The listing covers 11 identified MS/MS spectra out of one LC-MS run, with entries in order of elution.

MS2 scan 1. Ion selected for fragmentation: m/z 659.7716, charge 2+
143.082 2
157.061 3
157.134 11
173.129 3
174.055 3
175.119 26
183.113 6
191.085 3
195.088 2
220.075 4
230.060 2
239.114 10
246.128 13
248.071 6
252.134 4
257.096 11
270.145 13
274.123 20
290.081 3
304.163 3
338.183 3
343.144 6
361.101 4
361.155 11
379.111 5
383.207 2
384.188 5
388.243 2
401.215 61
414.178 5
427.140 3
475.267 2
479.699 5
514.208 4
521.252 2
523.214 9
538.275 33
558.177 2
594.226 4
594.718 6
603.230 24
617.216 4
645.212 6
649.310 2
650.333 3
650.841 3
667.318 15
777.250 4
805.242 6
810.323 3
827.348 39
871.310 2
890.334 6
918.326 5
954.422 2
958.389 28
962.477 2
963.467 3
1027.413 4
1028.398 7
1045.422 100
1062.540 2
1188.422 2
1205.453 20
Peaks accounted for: 175.119 -> y1 +R | 304.163 -> y2 +E | 401.215 -> y3 +P | 538.275 -> y4 +H | 667.318 -> y5 +E | 827.348 -> y6 +C(cam) | 414.178 -> y6 2+ | 958.389 -> y7 +M | 479.699 -> y7 2+ | 1045.422 -> y8 +S | 523.214 -> y8 2+ | 1205.453 -> y9 +C(cam) | 603.230 -> y9 2+ | 274.123 -> b2 +LC(cam) | 361.155 -> b3 +S | 918.326 -> b7 | 383.207 -> y3-H2O | 384.188 -> y3-NH3 | 521.252 -> y4-NH3 | 649.310 -> y5-H2O | 810.323 -> y6-NH3 | 1027.413 -> y8-H2O | 1028.398 -> y8-NH3 | 514.208 -> y8-H2O 2+ | 1188.422 -> y9-NH3 | 594.226 -> y9-H2O 2+ | 594.718 -> y9-NH3 2+ | 343.144 -> b3-H2O | 246.128 -> a2 | 890.334 -> a7 | 220.075 -> int C(cam)S-CO | 230.060 -> int C(cam)S-H2O | 248.071 -> int C(cam)S | 290.081 -> int C(cam)E | 361.101 -> int C(cam)SM-H2O | 379.111 -> int C(cam)SM | 427.140 -> int C(cam)EH
Call: LC(cam)SMC(cam)EHPER
P(correct): 99%

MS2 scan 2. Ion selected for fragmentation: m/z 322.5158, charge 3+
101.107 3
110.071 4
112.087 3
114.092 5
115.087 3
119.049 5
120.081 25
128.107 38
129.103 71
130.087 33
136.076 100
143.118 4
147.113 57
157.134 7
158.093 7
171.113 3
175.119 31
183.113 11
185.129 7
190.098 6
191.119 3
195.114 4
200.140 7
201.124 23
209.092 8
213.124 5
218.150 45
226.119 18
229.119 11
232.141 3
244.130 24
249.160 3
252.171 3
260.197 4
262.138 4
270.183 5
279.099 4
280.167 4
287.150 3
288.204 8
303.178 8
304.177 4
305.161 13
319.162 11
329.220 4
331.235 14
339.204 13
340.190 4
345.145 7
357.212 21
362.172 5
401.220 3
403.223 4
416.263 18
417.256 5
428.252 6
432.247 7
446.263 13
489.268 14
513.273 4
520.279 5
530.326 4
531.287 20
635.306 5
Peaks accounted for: 147.113 -> y1 +K | 218.150 -> y2 +A | 331.235 -> y3 +L | 446.263 -> y4 +D | 244.130 -> b2 +DK | 357.212 -> b3 +I | 520.279 -> b4 +Y | 635.306 -> b5 +D | 129.103 -> y1-H2O | 130.087 -> y1-NH3 | 200.140 -> y2-H2O | 201.124 -> y2-NH3 | 428.252 -> y4-H2O | 226.119 -> b2-H2O | 339.204 -> b3-H2O | 340.190 -> b3-NH3 | 329.220 -> a3 | 157.134 -> int LA-CO | 185.129 -> int LA | 229.119 -> int DL | 279.099 -> int YD | 101.107 -> immonium K | 136.076 -> immonium Y
Call: DKIYDLAK
P(correct): 99%

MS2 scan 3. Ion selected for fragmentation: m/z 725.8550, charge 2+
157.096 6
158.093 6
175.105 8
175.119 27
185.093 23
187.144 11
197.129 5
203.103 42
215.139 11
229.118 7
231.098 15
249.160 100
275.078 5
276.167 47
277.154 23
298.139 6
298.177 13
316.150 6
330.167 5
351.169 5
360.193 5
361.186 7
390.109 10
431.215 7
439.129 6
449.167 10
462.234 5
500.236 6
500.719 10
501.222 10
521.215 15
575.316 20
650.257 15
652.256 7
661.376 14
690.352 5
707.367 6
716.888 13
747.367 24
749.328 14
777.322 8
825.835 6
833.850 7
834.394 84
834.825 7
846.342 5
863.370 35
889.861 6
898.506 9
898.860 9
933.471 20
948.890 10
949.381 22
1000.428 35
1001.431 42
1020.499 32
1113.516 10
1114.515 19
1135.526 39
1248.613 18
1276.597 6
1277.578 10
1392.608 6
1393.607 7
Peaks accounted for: 175.119 -> y1 +R | 276.167 -> y2 +T | 462.234 -> y4 +AD | 575.316 -> y5 +L | 747.367 -> y7 +GD | 834.394 -> y8 +S | 933.471 -> y9 +V | 1020.499 -> y10 +S | 1135.526 -> y11 +D | 1248.613 -> y12 +L | 203.103 -> b2 +TT | 431.215 -> b4 +LD | 1276.597 -> b13 | 158.093 -> y1-NH3 | 185.093 -> b2-H2O | 298.177 -> b3-H2O | 500.236 -> b5-H2O | 187.144 -> int TL-CO | 197.129 -> int TL-H2O | 215.139 -> int TL | 229.118 -> int LD | 298.139 -> int LDS-H2O | 316.150 -> int LDS | 330.167 -> int TLD
Call: TTLDSVSGDLADTR
P(correct): 99%
Further peaks fit a co-eluting peptide: YLTENC(cam)DYLHNVEC(cam)GER, charge 3, m/z 724.64; its peaks: 277.154 -> b2 | 361.186 -> y3 | 521.215 -> y4 | 650.257 -> y5 | 749.328 -> y6 | 863.370 -> y7 | 1000.428 -> y8 | 1113.516 -> y9

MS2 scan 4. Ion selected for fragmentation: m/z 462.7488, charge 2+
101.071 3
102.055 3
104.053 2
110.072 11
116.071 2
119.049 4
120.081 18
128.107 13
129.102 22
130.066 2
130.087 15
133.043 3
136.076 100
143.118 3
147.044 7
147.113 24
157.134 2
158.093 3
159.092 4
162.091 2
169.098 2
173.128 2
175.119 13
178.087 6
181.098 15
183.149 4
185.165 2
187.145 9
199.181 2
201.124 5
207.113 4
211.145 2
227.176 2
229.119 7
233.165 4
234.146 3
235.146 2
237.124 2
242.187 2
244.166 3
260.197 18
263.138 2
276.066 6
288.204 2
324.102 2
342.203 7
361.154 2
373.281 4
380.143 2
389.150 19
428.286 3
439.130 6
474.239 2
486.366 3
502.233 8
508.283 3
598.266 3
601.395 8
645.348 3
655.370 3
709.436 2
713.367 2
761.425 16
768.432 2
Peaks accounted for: 147.113 -> y1 +K | 260.197 -> y2 +L | 373.281 -> y3 +L | 486.366 -> y4 +L | 601.395 -> y5 +D | 761.425 -> y6 +C(cam) | 324.102 -> b2 +YC(cam) | 439.130 -> b3 +D | 129.102 -> y1-H2O | 130.087 -> y1-NH3 | 242.187 -> y2-H2O | 199.181 -> int LL-CO | 201.124 -> int DL-CO | 227.176 -> int LL | 229.119 -> int DL | 276.066 -> int C(cam)D | 342.203 -> int DLL | 389.150 -> int C(cam)DL | 502.233 -> int C(cam)DLL | 133.043 -> immonium C(cam) | 136.076 -> immonium Y
Call: YC(cam)DLLLK
P(correct): 99%

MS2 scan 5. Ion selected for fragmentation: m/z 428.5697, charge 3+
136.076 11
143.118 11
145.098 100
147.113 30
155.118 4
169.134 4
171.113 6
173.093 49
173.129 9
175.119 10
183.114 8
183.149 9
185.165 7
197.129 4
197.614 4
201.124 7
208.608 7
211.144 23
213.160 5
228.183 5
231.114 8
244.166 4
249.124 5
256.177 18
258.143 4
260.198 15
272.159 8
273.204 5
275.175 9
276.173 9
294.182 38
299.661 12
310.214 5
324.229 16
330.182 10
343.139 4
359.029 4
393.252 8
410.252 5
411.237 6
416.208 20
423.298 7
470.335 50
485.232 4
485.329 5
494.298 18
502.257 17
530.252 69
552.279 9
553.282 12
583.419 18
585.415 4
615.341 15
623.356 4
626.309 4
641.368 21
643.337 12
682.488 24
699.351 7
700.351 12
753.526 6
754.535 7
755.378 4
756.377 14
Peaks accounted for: 147.113 -> y1 +K | 294.182 -> y2 +F | 393.252 -> y3 +V | 197.129 -> y3 2+ | 494.298 -> y4 +T | 641.368 -> y5 +F | 256.177 -> b2 +RV | 416.208 -> b3 +C(cam) | 208.608 -> b3 2+ | 530.252 -> b4 +N | 643.337 -> b5 +I | 276.173 -> y2-H2O | 623.356 -> y5-H2O | 626.309 -> b5-NH3 | 228.183 -> a2 | 502.257 -> a4 | 615.341 -> a5
Call: RVC(cam)NIFTVFK
P(correct): 99%
Further peaks fit a co-eluting peptide: TAVLPLIK, charge 2, m/z 427.79; its peaks: 173.093 -> b2 | 260.198 -> y2 | 272.159 -> b3 | 470.335 -> y4 | 583.419 -> y5 | 682.488 -> y6 | 753.526 -> y7

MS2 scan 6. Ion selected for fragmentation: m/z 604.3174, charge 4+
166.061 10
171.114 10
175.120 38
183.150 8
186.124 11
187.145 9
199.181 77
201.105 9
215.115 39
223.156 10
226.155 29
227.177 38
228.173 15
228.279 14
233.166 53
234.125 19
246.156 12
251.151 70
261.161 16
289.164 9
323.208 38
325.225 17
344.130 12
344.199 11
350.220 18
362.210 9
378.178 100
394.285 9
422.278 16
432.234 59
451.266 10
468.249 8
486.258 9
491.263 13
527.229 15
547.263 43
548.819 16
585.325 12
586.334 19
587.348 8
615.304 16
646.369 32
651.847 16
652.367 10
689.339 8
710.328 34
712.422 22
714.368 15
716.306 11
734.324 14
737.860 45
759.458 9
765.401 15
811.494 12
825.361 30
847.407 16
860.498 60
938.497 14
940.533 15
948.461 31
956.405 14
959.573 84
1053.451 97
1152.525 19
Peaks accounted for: 175.120 -> y1 +R | 246.156 -> y2 +A | 432.234 -> y3 +W | 547.263 -> y4 +D | 710.328 -> y5 +Y | 825.361 -> y6 +D | 956.405 -> y7 +M | 1053.451 -> y8 +P | 527.229 -> y8 2+ | 1152.525 -> y9 +V | 689.339 -> y11 2+ +PK | 737.860 -> y12 2+ +P | 227.177 -> b2 +II | 712.422 -> b6 | 811.494 -> b7 +V | 940.533 -> b8 +E | 199.181 -> a2 | 323.208 -> int PPK | 325.225 -> int PKV | 344.130 -> int PMD | 422.278 -> int PPKV | 486.258 -> int VKEE
Call: IIVKEEVEPPKVPMDYDWAR
P(correct): 99%

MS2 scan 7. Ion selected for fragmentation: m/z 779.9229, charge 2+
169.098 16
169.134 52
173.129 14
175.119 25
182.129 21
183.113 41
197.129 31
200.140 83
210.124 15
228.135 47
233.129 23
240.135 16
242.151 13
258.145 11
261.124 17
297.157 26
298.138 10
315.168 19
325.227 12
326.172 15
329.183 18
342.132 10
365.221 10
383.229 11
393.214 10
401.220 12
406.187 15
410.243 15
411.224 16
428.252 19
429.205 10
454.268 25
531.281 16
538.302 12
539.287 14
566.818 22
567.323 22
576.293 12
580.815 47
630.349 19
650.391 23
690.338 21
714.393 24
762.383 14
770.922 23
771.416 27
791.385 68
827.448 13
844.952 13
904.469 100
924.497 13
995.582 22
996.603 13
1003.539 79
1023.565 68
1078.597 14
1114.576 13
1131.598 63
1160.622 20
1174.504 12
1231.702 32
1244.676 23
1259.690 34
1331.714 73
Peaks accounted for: 175.119 -> y1 +R | 406.187 -> y3 +C(cam)A | 576.293 -> y5 +AV | 690.338 -> y6 +N | 791.385 -> y7 +T | 904.469 -> y8 +I | 1003.539 -> y9 +V | 1131.598 -> y10 +Q | 1244.676 -> y11 +L | 1331.714 -> y12 +S | 228.135 -> b2 +QV | 315.168 -> b3 +S | 428.252 -> b4 +L | 1114.576 -> y10-NH3 | 210.124 -> b2-H2O | 297.157 -> b3-H2O | 298.138 -> b3-NH3 | 410.243 -> b4-H2O | 411.224 -> b4-NH3 | 538.302 -> b5-H2O | 539.287 -> b5-NH3 | 200.140 -> a2 | 770.922 -> prec-H2O 2+ | 771.416 -> prec-NH3 2+ | 242.151 -> int LQ | 329.183 -> int SLQ
Call: QVSLQVITNAVC(cam)AR
P(correct): 99%

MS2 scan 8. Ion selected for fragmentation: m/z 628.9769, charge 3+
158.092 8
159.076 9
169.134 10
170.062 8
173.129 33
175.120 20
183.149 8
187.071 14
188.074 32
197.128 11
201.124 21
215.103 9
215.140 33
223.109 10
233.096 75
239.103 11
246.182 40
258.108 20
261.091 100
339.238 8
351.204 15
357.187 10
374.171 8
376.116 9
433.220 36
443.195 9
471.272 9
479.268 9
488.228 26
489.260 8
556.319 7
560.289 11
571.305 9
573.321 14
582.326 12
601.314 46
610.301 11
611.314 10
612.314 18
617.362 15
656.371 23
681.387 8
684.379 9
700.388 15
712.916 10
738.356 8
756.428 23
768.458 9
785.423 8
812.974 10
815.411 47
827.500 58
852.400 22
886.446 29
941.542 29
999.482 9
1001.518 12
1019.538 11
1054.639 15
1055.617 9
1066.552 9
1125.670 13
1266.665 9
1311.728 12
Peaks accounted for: 351.204 -> y3 +GFK | 479.268 -> y4 +Q | 610.301 -> y5 +M | 738.356 -> y6 +Q | 852.400 -> y7 +N | 999.482 -> y8 +F | 357.187 -> b3 +RAE | 488.228 -> b4 +M | 601.314 -> b5 +I | 700.388 -> b6 +V | 815.411 -> b7 +D | 886.446 -> b8 +A | 573.321 -> a5
Call: RAEMIVDAFNQMQGFK
P(correct): 99%
Further peaks fit a co-eluting peptide: MEISLGEALNPIKQDVK, charge 3, m/z 629.01; its peaks: 246.182 -> y2 | 261.091 -> b2 | 617.362 -> y5 | 827.500 -> y7 | 941.542 -> y8 | 1125.670 -> y10 | 1311.728 -> y12

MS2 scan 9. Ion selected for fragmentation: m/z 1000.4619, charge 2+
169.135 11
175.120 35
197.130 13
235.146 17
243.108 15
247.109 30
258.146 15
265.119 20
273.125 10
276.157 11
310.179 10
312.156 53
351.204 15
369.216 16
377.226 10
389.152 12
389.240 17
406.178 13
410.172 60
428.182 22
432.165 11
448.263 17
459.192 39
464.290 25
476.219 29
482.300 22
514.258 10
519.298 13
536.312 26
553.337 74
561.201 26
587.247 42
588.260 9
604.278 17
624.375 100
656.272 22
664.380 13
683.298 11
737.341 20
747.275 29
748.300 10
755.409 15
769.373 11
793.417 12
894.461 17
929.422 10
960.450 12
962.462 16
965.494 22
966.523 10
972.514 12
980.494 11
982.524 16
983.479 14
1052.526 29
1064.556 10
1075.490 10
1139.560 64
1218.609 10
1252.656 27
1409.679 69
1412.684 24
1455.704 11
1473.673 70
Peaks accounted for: 175.120 -> y1 +R | 1473.673 -> y12 | 737.341 -> y12 2+ | 265.119 -> b2 +YT | 428.182 -> b3 +Y | 1409.679 -> y12-CH4SO | 247.109 -> b2-H2O | 410.172 -> b3-H2O
Call: YTYVPTSLDM(ox)YTTC(cam)LR
P(correct): 90%

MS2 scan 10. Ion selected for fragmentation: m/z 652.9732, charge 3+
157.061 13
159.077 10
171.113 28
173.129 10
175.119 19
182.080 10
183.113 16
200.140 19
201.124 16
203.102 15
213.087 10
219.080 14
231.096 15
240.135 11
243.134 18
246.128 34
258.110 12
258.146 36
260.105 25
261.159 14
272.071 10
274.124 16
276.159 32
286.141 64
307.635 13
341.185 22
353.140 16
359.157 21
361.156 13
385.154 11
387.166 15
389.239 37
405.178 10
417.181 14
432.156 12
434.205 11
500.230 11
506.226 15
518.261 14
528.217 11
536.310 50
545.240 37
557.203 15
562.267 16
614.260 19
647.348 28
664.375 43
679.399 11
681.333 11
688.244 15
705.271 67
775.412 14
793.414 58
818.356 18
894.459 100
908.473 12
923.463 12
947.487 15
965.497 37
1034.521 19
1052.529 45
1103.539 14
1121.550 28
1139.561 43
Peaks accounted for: 276.159 -> y2 +EK | 389.239 -> y3 +L | 536.310 -> y4 +F | 664.375 -> y5 +Q | 793.414 -> y6 +E | 894.459 -> y7 +T | 965.497 -> y8 +A | 1052.529 -> y9 +S | 1139.561 -> y10 +S | 171.113 -> b2 +LG | 286.141 -> b3 +D | 417.181 -> b4 +M | 545.240 -> b5 +Q | 705.271 -> b6 +C(cam) | 818.356 -> b7 +L | 647.348 -> y5-NH3 | 947.487 -> y8-H2O | 1034.521 -> y9-H2O | 1121.550 -> y10-H2O | 528.217 -> b5-NH3 | 688.244 -> b6-NH3 | 258.146 -> a3 | 159.077 -> int SA | 173.129 -> int LS-CO | 183.113 -> int LS-H2O | 201.124 -> int LS | 203.102 -> int TE-CO | 213.087 -> int TE-H2O | 231.096 -> int TE | 243.134 -> int LE | 246.128 -> int C(cam)L-CO | 258.110 -> int EQ | 260.105 -> int MQ | 261.159 -> int FL | 274.124 -> int C(cam)L | 359.157 -> int TEQ | 361.156 -> int C(cam)LS | 387.166 -> int EQF-H2O | 405.178 -> int EQF | 432.156 -> int GDMQ | 506.226 -> int TEQF | 518.261 -> int EQFL
Call: LGDMQC(cam)LSSATEQFLEK
P(correct): 99%

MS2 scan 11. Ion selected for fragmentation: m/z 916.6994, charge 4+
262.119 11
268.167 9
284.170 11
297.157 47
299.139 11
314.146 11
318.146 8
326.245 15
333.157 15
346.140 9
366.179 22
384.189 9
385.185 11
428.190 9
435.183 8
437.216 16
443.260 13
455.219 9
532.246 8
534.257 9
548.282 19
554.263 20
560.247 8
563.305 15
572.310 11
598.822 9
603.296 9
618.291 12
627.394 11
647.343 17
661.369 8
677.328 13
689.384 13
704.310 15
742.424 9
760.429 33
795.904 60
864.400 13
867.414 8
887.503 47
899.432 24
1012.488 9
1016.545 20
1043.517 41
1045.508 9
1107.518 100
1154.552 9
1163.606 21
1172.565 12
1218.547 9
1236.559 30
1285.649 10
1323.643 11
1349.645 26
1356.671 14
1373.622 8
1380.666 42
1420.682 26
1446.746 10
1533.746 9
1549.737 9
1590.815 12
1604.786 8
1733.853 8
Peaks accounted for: 284.170 -> y2 +HK | 548.282 -> y4 +TY | 677.328 -> y5 +E | 1107.518 -> y9 | 554.263 -> y9 2+ | 1236.559 -> y10 +E | 1349.645 -> y11 +L | 1420.682 -> y12 +A | 867.414 -> y15 2+ +NAQ | 326.245 -> b3 +ILV | 689.384 -> b6 +ESF | 760.429 -> b7 +A | 1043.517 -> y9-CH4SO | 1172.565 -> y10-CH4SO | 1218.547 -> y10-H2O | 1285.649 -> y11-CH4SO | 297.157 -> int PAQ | 314.146 -> int NAQ | 333.157 -> int AFN | 384.189 -> int PAQS | 385.185 -> int NAQA | 618.291 -> int PAQSAY
Call: ILVESFAPAQSAYYTAAFNAQALEPSM(ox)VETYHK
P(correct): 90%
Further peaks fit a co-eluting peptide: IEPIGC(cam)FEPYPEILR, charge 2, m/z 916.97; its peaks: 887.503 -> y7 | 1016.545 -> y8 | 1163.606 -> y9 | 1323.643 -> y10 | 1380.666 -> y11

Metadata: The sample was prepared from Bombyx mori. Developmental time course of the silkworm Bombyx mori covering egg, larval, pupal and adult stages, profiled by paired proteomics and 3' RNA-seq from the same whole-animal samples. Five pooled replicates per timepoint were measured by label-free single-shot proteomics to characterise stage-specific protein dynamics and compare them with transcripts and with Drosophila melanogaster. Recorded for this sample: material: whole animal; time: pupa, day 3 post-pupation; stage: pupa. The protease used was trypsin. Acquisition: HCD on Orbitrap Exploris 480.